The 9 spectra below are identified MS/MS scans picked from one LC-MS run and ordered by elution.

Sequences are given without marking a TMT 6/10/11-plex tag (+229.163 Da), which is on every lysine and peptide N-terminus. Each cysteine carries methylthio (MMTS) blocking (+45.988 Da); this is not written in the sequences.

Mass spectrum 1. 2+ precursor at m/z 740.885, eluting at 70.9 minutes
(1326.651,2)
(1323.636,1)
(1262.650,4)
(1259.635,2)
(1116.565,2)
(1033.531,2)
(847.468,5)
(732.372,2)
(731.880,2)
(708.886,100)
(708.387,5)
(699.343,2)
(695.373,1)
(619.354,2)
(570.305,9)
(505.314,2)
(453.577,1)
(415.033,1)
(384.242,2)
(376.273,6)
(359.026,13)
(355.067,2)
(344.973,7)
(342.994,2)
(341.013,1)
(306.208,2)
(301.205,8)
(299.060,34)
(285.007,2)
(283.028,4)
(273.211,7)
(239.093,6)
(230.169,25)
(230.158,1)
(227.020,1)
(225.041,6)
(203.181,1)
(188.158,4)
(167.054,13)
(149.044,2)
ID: AM[Oxidation]ADEVNEK
How sure: high
Other candidates: nothing close
PTMs: oxidation on M2; Precursor neutral mass: 1479.755 Da
Fragment matches: tag ion 230.169, a1 273.211, b1 301.205, y1 376.273, b2-CH4SO 384.242, y2 505.314, b4-CH4SO 570.305, y3 619.354, b5-CH4SO 699.343, precursor-CH4SO++ 708.886, precursor-H2O++ 731.880, precursor-NH3++ 732.372, y5 847.468, y7 1033.531, y8-CH4SO 1116.565

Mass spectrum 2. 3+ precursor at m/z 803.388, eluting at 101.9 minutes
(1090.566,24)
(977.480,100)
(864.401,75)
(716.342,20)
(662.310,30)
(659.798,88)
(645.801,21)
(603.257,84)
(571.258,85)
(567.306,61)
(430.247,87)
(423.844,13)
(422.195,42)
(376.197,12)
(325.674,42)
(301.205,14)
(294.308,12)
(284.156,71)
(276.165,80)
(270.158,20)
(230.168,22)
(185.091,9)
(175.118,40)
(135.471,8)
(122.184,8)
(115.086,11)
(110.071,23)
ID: AEHM[Oxidation]ETNM[Oxidation]LILTTPSSDTR
How sure: very high
Other candidates: nothing close
PTMs: oxidation on M4 and oxidation on M8; Precursor neutral mass: 2407.142 Da
Fragment matches: H immonium 110.071, y1 175.118, int PS 185.091, tag ion 230.168, y2 276.165, b3++ 284.156, b1 301.205, b5++ 422.195, b2 430.247, b3 567.306, b8++ 603.257, b9++ 659.798, y6 662.310, b10++ 716.342, y8 864.401, y9 977.480, y10 1090.566

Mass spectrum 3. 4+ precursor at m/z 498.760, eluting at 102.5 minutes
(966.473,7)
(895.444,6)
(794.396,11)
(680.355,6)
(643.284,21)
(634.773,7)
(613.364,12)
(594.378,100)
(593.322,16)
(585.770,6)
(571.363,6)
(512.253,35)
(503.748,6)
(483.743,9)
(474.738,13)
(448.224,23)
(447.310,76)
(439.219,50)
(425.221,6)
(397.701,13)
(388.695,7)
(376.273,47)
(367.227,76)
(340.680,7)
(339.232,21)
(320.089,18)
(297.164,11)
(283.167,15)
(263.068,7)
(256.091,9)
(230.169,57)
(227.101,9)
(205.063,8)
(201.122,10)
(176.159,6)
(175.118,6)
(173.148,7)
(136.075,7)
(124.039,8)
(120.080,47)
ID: HPESNTAGM[Oxidation]DIFAK
How sure: very high
Other candidates: nothing close
PTMs: oxidation on M9; Precursor neutral mass: 1991.011 Da
Fragment matches: F immonium 120.080, int GM[Oxidation] 205.063, int PE 227.101, tag ion 230.169, int M[Oxidation]D 263.068, b3++ 297.164, int GM[Oxidation]D 320.089, a1 339.232, b4++ 340.680, b1 367.227, y1 376.273, b5-H2O++ 388.695, b5++ 397.701, b6-H2O++ 439.219, y2 447.310, b6++ 448.224, b7-H2O++ 474.738, b7++ 483.743, b8++ 512.253, b9++ 585.770, b3 593.322, y3 594.378, b10-NH3++ 634.773, b10++ 643.284, b4 680.355, b5 794.396, b6 895.444, b7 966.473

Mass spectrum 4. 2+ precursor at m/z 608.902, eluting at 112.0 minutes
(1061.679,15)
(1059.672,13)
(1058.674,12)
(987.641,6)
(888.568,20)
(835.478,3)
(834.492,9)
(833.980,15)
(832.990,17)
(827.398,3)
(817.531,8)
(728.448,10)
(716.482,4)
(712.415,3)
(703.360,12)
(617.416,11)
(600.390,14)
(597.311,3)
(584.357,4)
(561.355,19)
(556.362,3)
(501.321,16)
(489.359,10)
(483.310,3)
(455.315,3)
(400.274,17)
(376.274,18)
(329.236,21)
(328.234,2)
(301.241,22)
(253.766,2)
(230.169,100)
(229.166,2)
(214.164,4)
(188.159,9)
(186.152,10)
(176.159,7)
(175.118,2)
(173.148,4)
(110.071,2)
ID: VATVQIK
How sure: very high
Other candidates: nothing close
PTMs: only the fixed ones; Protein: Microtubule-associated protein 4 (Map4, Q5M7W5); Protein positions: 559-565; Precursor neutral mass: 1215.789 Da
Fragment matches: tag ion 230.169, a1 301.241, b1 329.236, y1 376.274, b2 400.274, b3-H2O 483.310, y2 489.359, b3 501.321, b4 600.390, y3 617.416, y4 716.482, b5 728.448, y5 817.531, y6 888.568

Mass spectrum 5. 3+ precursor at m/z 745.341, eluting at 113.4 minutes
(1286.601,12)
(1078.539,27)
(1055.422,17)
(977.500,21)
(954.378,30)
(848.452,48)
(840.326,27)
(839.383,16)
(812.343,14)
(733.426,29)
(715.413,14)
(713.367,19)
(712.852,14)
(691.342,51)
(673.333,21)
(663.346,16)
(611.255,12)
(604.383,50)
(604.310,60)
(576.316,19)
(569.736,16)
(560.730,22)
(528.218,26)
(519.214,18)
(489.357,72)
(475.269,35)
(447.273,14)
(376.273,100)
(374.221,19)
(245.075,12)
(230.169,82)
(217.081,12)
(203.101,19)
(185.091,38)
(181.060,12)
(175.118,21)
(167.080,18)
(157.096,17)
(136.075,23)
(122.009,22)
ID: GSTESCNTTTEDEDLK
How sure: very high
Other candidates: nothing close
PTMs: only the fixed ones; Precursor neutral mass: 2233.001 Da
Fragment matches: int TT-H2O 185.091, int TT 203.101, int ES 217.081, tag ion 230.169, int ED 245.075, b2 374.221, y1 376.273, a3 447.273, b3 475.269, y2 489.357, a4 576.316, b4 604.310, y3 604.383, a5 663.346, b5-H2O 673.333, b5 691.342, y4-H2O 715.413, y4 733.426, y5 848.452, b7 954.378, y6 977.500, b8 1055.422, y7 1078.539

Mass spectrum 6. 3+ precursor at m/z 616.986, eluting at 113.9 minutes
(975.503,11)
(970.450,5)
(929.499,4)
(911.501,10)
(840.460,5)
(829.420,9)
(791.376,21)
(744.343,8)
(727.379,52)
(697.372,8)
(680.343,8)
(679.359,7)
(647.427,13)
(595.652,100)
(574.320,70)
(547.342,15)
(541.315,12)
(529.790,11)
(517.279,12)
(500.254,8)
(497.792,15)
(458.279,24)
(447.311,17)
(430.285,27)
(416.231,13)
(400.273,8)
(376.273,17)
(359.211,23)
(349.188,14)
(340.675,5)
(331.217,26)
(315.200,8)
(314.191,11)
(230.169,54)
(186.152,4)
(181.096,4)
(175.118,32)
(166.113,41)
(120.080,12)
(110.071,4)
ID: EVM[Oxidation]ADLALPM[Oxidation]ADRR
How sure: very high
Other candidates: nothing close
PTMs: oxidation on M3 and oxidation on M10; Precursor neutral mass: 1847.936 Da
Fragment matches: y2++ 166.113, y1 175.118, tag ion 230.169, y2-NH3 314.191, y2 331.217, b1 359.211, a2 430.285, b2 458.279, y9-CH4SO++ 497.792, y4-NH3 500.254, y4 517.279, y9++ 529.790, b3-CH4SO 541.315, precursor-CH4SO+++ 595.652, y6-CH4SO 697.372, b5-CH4SO 727.379, y6-NH3 744.343, b5 791.376, b6-CH4SO 840.460, b7-CH4SO 911.501, b7 975.503

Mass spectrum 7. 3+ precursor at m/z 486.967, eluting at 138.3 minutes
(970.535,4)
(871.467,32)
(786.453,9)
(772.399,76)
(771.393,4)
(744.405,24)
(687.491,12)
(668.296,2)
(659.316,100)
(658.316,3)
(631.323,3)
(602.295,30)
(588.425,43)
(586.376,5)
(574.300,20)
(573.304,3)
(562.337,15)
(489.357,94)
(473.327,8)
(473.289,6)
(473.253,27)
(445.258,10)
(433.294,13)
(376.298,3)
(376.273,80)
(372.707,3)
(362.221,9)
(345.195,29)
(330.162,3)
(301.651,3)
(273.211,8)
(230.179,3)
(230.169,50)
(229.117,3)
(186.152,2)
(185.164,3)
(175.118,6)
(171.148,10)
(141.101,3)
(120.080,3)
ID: DQEGIVVLK
How sure: very high
Other candidates: nothing close
PTMs: only the fixed ones; Protein: Intersectin-1 (Itsn1, Q9WVE9); Protein positions: 463-471; Precursor neutral mass: 1457.879 Da
Fragment matches: tag ion 230.169, b1 345.195, y1 376.273, a2 445.258, b2 473.253, y2 489.357, a3 574.300, y3 588.425, b3 602.295, a4 631.323, b4 659.316, y4 687.491, a5 744.405, b5 772.399, b6 871.467, b7 970.535

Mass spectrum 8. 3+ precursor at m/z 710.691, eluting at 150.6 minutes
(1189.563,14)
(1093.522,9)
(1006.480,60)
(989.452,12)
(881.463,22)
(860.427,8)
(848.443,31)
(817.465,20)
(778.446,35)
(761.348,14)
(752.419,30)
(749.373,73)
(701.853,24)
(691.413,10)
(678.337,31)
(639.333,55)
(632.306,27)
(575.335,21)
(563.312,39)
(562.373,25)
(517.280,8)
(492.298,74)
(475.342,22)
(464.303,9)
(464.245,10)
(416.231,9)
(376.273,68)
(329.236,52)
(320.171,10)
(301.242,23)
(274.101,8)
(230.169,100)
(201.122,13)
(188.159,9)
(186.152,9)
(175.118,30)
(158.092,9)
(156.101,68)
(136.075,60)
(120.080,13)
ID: VYM[Oxidation]LEGDTQVADVTTSR
How sure: very high
Other candidates: nothing close
PTMs: oxidation on M3; Protein: Fatty acid synthase (Fasn, P12785); Protein positions: 1067-1083; Precursor neutral mass: 2129.051 Da
Fragment matches: Y immonium 136.075, y1-NH3 158.092, y1 175.118, int VT 201.122, tag ion 230.169, int GDT 274.101, a1 301.242, b1 329.236, y4 464.245, a2 464.303, b2 492.298, y5 563.312, b3-CH4SO 575.335, b3 639.333, y6 678.337, y7 749.373, b4 752.419, b5-CH4SO 817.465, y8 848.443, b5 881.463

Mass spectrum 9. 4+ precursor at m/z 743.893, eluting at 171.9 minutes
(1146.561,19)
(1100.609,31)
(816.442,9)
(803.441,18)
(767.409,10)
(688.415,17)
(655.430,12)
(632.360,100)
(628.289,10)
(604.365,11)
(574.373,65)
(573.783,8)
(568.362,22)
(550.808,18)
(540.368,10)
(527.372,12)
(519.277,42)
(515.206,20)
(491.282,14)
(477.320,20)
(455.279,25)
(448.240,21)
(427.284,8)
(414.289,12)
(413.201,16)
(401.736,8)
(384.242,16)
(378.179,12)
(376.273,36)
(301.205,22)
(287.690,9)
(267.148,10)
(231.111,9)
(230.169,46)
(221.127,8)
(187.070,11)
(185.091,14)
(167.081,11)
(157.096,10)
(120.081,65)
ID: AM[Oxidation]ALPSSGEGLAFFTFPSIDNPTK
How sure: very high
Other candidates: nothing close
PTMs: oxidation on M2; Protein: Heme oxygenase 1 (Hmox1, P06762); Protein positions: 154-177; Precursor neutral mass: 2971.543 Da
Fragment matches: F immonium 120.081, int PS-CO 157.096, int PS-H2O 167.081, int PS 185.091, int GE 187.070, tag ion 230.169, y3++ 287.690, b1 301.205, y1 376.273, b2-CH4SO 384.242, int PSID 413.201, b2 448.240, b3-CH4SO 455.279, y2 477.320, a3 491.282, int PSSGEG 515.206, b3 519.277, y8++ 550.808, b4-CH4SO 568.362, y3 574.373, a4 604.365, b4 632.360, y4 688.415, y5 803.441, b6 816.442, y8 1100.609, b10 1146.561

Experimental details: The study covers Mus musculus and Rattus norvegicus. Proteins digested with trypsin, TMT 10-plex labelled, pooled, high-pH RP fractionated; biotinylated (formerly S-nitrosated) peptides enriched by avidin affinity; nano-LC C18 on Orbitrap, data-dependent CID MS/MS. The protein sample was treated with trypsin for digestion. Mass spectrometer used: Q Exactive HF.